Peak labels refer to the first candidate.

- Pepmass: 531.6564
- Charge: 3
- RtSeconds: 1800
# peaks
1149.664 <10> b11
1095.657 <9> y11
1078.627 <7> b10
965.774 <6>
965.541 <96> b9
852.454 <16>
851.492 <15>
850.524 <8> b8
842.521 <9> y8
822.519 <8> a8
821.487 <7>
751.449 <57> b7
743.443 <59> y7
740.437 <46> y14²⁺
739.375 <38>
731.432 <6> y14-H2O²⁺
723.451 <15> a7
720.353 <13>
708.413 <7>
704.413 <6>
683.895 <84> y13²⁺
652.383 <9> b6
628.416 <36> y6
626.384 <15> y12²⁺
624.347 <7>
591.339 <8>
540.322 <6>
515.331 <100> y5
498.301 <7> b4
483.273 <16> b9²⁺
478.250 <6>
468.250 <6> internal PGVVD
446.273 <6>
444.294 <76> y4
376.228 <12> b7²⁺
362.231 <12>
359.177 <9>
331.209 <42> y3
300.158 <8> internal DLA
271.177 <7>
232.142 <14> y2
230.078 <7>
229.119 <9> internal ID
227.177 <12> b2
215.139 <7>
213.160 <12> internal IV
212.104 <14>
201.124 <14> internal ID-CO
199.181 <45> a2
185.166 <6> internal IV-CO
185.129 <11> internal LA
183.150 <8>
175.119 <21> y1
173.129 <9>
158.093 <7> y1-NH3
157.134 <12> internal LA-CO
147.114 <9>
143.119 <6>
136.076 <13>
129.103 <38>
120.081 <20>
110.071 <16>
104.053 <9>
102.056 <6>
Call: LIDRPGVVDLAIVGR (0.99)
Modifications: none | Elemental formula: C71H125N21O20 | Precursor error: +4.0 ppm | Cleavages seen: 13 of 14 | Protein's organism: Methanococcus maripaludis | Neutral mass: 1591.947 Da

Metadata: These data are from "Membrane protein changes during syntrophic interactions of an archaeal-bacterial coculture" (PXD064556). Species in the dataset: Nitratidesulfovibrio vulgaris str. Hildenborough and Methanococcus maripaludis S2. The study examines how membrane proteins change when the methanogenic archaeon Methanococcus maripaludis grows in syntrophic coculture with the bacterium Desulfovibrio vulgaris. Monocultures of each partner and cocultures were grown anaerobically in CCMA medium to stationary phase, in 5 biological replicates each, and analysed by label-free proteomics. Recorded for this sample: treatment: monoculture; material: whole cells; medium: CCMA medium, anaerobic, 37 °C; time: stationary phase. Peptides were produced with trypsin as the protease. Data were collected with HCD fragmentation on Orbitrap Exploris 480.